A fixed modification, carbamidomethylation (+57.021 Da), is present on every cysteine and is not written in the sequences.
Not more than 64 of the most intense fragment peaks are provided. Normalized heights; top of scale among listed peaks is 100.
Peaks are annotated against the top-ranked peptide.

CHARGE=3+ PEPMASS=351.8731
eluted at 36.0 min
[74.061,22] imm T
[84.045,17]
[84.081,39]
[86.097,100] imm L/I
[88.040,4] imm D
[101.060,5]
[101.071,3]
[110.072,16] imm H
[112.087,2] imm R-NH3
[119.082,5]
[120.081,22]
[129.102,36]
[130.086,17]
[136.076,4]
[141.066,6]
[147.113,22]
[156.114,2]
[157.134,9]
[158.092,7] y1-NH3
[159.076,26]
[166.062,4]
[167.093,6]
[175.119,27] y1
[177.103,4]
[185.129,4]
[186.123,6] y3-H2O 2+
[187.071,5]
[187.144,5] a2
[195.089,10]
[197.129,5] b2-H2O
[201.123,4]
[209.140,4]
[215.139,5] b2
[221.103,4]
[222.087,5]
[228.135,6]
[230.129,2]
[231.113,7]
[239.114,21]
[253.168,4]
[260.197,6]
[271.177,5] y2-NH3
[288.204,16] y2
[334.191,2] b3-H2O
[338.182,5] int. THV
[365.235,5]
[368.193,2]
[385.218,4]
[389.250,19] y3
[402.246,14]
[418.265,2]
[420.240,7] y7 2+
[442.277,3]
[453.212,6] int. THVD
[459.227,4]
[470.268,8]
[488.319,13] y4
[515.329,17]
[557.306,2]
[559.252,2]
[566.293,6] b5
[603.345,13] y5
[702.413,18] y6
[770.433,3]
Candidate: LTHVDVTLR
Certainty: almost certain
PTMs: none; Mass error: -0.4 ppm; Share of listed intensity explained: 45%; Cleavages seen: 7 of 8; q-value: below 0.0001; Protein's organism: Dreissena polymorpha; Neutral mass: 1052.597 Da

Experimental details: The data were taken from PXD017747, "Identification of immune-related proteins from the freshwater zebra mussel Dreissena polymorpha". Organism(s): Dreissena polymorpha. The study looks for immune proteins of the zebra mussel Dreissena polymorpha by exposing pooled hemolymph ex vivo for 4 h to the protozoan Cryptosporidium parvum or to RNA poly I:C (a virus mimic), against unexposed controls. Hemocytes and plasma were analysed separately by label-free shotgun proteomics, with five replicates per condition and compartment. Proteins were proteolysed with trypsin. Instrument for these spectra: Q Exactive HF.